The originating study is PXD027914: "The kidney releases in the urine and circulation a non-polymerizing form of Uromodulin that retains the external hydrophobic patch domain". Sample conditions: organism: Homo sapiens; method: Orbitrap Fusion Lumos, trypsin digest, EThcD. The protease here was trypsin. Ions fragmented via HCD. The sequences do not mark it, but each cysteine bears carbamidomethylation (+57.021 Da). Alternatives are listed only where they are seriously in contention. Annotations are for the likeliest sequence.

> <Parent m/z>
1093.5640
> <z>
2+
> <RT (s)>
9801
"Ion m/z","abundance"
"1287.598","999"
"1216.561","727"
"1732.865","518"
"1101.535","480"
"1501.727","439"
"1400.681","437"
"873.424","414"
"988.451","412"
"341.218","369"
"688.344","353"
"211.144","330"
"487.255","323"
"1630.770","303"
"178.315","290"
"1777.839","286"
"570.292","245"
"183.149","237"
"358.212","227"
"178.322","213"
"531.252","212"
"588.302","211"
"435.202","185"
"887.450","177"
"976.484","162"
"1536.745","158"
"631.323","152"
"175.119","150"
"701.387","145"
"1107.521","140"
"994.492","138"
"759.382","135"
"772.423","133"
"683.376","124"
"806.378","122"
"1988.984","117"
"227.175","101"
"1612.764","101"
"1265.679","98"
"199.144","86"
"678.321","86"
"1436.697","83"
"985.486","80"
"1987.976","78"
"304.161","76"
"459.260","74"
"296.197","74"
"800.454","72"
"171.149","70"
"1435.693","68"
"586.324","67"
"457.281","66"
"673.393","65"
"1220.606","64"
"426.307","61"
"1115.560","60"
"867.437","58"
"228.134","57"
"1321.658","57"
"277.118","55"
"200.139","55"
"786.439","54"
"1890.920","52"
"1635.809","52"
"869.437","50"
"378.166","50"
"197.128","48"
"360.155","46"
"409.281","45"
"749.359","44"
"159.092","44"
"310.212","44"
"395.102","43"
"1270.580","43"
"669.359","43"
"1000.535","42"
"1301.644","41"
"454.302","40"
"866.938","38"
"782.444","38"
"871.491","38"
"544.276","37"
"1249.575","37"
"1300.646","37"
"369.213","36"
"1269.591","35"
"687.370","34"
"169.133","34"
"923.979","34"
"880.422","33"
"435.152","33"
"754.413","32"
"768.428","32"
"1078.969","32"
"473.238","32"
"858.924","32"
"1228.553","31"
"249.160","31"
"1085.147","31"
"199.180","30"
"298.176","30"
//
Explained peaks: int(VP-CO) at 169.133, a2 at 171.149, y1 at 175.119, int(PL-CO) at 183.149, int(VP) at 197.128, b2 at 199.144, int(PL) at 211.144, int(FE) at 277.118, b3 at 296.197, y2 at 304.161, int(VPL) at 310.212, int(PLF) at 358.212, int(FET-H2O) at 360.155, int(FET) at 378.166, b4 at 409.281, y3 at 435.202, int(VPLF) at 457.281, int(PLFE) at 487.255, int(PLFET) at 588.302, y5 at 631.323, y6 at 688.344, int(PLFETL) at 701.387, y7 at 759.382, b7-H2O at 768.428, b7 at 786.439, y8 at 873.424, y16-H2O(2+) at 880.422, y18-H2O(2+) at 985.486, y9 at 988.451, y18(2+) at 994.492, y10 at 1101.535, y11 at 1216.561, y12-H2O at 1269.591, y12-NH3 at 1270.580, y12 at 1287.598, y13 at 1400.681, y14 at 1501.727, y15-H2O at 1612.764, y15 at 1630.770, y16 at 1777.839, y17 at 1890.920, y18 at 1987.976, y18 13C at 1988.984
Interpretation: VVPLFETLADLDNAGPVMER
Est. probability: 0.99
Formula: C97H156N24O31S; Theoretical neutral mass: 2185.1089 Da; Error: +2.1 ppm; Matched intensity: 63%; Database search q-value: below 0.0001; Observed mass: 2185.113 Da; Order not shown by the fragments: P16-V17
Probable second peptide in the scan: LLNLPVTNTLMGLGAFPGSDR, charge 2, m/z 1093.59; its peaks: b2 at 227.175, b3 at 341.218, b4 at 454.302, y5 at 531.252, y6 at 678.321, y7 at 749.359, y8 at 806.378, y10 at 976.484, y11 at 1107.521, y12 at 1220.606, y13 at 1321.658, y14 at 1435.693, y15 at 1536.745, y16 at 1635.809, y17 at 1732.865